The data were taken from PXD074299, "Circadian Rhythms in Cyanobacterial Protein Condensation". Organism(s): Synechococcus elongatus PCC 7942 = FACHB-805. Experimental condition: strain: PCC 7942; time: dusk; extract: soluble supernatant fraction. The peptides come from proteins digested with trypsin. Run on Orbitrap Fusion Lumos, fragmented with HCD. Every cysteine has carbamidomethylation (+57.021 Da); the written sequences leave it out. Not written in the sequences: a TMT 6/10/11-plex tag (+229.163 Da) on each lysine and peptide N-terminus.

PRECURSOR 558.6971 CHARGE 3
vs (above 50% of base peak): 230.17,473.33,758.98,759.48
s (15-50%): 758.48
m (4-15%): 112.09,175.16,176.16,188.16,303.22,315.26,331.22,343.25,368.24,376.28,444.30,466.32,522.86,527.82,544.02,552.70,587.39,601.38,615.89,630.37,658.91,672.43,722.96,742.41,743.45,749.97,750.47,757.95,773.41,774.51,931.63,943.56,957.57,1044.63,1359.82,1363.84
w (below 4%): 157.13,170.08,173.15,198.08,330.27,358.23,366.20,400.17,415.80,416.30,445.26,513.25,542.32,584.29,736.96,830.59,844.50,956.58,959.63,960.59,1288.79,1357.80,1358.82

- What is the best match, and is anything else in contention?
  TIDAITKPK - confident, 99%

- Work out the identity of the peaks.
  {"376.28": "y1", "473.33": "y2", "830.59": "y3", "415.80": "y3^2", "931.63": "y4", "466.32": "y4^2", "522.86": "y5^2", "615.89": "y7^2", "672.43": "y8^2", "331.22": "b1", "444.30": "b2", "630.37": "b4", "743.45": "b5", "844.50": "b6", "601.38": "b7^2", "303.22": "a1", "552.70": "precursor-H2O^3", "230.17": "intact tag", "416.30": "y3^2 13C"}

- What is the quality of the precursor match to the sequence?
  Theory gives m/z 558.6971; the error is then -0.1 ppm.

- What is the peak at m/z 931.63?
  The ion y4 gives the peak at m/z 931.63; it corresponds to the last 4 residues (TKPK), charge 1+.

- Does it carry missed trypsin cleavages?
  No.